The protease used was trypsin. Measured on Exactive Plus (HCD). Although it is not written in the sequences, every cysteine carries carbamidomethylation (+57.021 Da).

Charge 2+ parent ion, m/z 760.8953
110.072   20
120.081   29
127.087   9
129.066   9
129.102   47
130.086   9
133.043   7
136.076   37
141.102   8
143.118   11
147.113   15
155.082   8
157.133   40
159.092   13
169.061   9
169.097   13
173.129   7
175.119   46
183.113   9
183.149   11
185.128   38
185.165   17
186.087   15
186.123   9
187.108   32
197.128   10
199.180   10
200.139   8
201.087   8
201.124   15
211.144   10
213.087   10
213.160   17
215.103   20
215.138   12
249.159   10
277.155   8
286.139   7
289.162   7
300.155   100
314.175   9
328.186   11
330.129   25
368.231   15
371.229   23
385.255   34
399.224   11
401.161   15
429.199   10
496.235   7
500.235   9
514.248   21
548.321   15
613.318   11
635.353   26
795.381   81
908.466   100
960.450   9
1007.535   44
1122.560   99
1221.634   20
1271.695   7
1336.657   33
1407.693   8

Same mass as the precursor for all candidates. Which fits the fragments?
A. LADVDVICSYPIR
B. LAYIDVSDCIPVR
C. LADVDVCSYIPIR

Option A: LADVDVICSYPIR. Matched fragment ions of the b and y series: 16 for A, 4 for B and 13 for C.

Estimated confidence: 0.99
Interpreted peaks: 133.043 imm C(cam); 136.076 imm Y; 157.133 a2; 175.119 y1; 183.149 internal-PI-28; 185.128 b2; 185.165 internal-VI-28; 187.108 internal-DV-28; 211.144 internal-PI; 213.160 internal-VI; 215.103 internal-DV; 286.139 internal-ADV; 300.155 b3; 328.186 internal-DVI; 330.129 internal-DVD; 368.231 y3-17; 371.229 a4; 385.255 y3; 399.224 b4; 429.199 internal-DVDV; 496.235 b5-18; 514.248 b5; 548.321 y4; 613.318 b6; 635.353 y5; 795.381 y6; 908.466 y7; 1007.535 y8; 1122.560 y9; 1221.634 y10; 1336.657 y11; 1407.693 y12